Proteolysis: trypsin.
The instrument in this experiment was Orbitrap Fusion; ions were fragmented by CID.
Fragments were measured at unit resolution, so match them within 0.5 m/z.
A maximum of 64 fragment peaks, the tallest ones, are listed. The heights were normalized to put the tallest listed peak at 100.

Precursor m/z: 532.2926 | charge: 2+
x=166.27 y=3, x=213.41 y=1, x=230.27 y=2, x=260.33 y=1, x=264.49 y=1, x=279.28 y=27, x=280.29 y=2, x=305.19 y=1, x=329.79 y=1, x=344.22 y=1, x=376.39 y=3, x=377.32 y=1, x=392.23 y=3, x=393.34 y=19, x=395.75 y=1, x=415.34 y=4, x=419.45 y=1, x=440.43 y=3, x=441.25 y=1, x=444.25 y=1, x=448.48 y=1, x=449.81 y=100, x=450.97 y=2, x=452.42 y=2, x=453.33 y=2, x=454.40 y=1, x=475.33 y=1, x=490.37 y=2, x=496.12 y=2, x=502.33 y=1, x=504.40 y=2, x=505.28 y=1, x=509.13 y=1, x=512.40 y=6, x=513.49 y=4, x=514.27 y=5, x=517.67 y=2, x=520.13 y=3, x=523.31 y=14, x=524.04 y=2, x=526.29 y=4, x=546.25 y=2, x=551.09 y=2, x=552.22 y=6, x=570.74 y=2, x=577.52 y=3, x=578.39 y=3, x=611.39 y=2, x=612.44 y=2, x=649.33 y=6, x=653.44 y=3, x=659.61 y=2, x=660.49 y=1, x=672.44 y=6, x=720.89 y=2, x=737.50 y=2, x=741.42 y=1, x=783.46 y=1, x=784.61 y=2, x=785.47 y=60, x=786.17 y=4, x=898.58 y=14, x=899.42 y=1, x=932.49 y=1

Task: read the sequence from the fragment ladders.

Neutral mass 1062.571 Da (precursor m/z 532.2926, 2+).

y ladder, starting at 19.018 for water plus a proton, read from the C-terminus:
y1 166.27: +147.25 = F
y2 279.28: +113.01 = L/I
y3 392.23: +112.95 = L/I
y4 552.22: +159.99 = C(+57.02)
y5 649.33: +97.11 = P
Last y -> MH+ (whole peptide): 414.25 = maybe A + N, or G + Q, after taking off the terminal +229.16; order not shown

b series, N-terminal end first, starting from the mass of a proton (1.007):
b2 415.34: +414.33 = maybe A + N, or G + Q, after taking off the terminal +229.16; order not shown
b3 512.40: +97.06 = P
b4 672.44: +160.04 = C(+57.02)
b5 785.47: +113.03 = L/I
b6 898.58: +113.11 = L/I
Last b -> MH+ - H2O (whole peptide): 146.99 = F

Partial sequence: <414.33>PC[Carbamidomethyl]LLF. Leu and Ile weigh the same, so both are written L.

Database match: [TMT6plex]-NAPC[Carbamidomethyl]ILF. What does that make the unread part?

414.33: [TMT6plex]-NA, 414.243 by calculation
The whole peptide comes to 1062.573 Da, against 1062.571 measured.

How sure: almost certain, 99%
Explained peaks:
mz,ion
166.27,y1
279.28,y2
392.23,y3
415.34,b2
512.40,b3
523.31,parent-H2O 2+
552.22,y4
649.33,y5
672.44,b4
785.47,b5
898.58,b6
899.42,b6 isotope